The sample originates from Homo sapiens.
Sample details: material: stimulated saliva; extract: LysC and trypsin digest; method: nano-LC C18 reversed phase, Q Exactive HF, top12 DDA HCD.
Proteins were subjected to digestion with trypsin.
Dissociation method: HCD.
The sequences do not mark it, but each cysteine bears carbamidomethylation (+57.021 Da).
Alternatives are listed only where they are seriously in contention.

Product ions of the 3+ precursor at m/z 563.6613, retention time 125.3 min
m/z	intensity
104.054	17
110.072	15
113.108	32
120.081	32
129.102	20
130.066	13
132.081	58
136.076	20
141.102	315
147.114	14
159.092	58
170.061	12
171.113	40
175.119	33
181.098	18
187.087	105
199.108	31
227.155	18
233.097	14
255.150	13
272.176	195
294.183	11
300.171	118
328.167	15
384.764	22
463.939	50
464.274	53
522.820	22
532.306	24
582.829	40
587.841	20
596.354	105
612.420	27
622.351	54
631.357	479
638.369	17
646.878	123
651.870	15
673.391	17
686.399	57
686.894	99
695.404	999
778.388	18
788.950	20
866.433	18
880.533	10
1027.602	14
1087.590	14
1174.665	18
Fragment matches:
695.404: y11^2+
272.176: a2
646.878: y10^2+
300.171: b2
596.354: y9^2+
686.894: y11-NH3^2+
159.092: W immonium
686.399: y11-H2O^2+
464.274: y11^3+ M+1
463.939: y11^3+
171.113: internal-PT-CO
120.081: F immonium
199.108: internal-PT
612.420: y5
522.820: y8^2+
384.764: y6^2+
129.102: y1-H2O
587.841: y9-NH3^2+
181.098: internal-PT-H2O
1174.665: y9-NH3
778.388: internal-PTFFER
638.369: y10-NH3^2+
1027.602: y8-NH3
147.114: y1
880.533: y7-NH3
Plausible peptides:
1) LWPTFFERPLVRK (very strong)
PTMs: none | Formula: C83H125N21O17 | Monoisotopic mass: 1687.9562 Da | Precursor mass error: +3.5 ppm | Explained intensity: 61% | Organism: Homo sapiens | Order taken from the database: L1-W2, F6-E7, P9-R12